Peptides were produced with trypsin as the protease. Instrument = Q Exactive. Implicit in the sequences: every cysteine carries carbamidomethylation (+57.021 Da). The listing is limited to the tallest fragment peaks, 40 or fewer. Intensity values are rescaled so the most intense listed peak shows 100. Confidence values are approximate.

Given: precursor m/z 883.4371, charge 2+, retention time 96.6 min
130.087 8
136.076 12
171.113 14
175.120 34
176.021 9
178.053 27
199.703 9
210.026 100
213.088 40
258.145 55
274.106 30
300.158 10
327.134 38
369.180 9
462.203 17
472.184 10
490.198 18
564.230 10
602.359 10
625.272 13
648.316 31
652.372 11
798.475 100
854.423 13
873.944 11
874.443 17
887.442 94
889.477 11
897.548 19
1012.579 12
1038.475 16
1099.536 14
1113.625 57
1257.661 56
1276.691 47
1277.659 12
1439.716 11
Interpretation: GGPDYYTDVPVGDVAIK
Confidence: 90%
Competing matches: none
Mods: none
Theoretical neutral mass: 1764.8570 Da
Precursor mass error: +1.5 ppm
Order not shown by the fragments: G1-D4, P10-V11, G12-K17
Ions assigned: 602.359 is y6 | 798.475 is y8 | 897.548 is y9 | 1012.579 is y10 | 1113.625 is y11 | 1276.691 is y12 | 327.134 is b4 | 490.198 is b5 | 130.087 is y1-17 | 472.184 is b5-18 | 462.203 is a5 | 874.443 is precursor-18^2+ | 369.180 is int PVGD | 136.076 is Imm-Y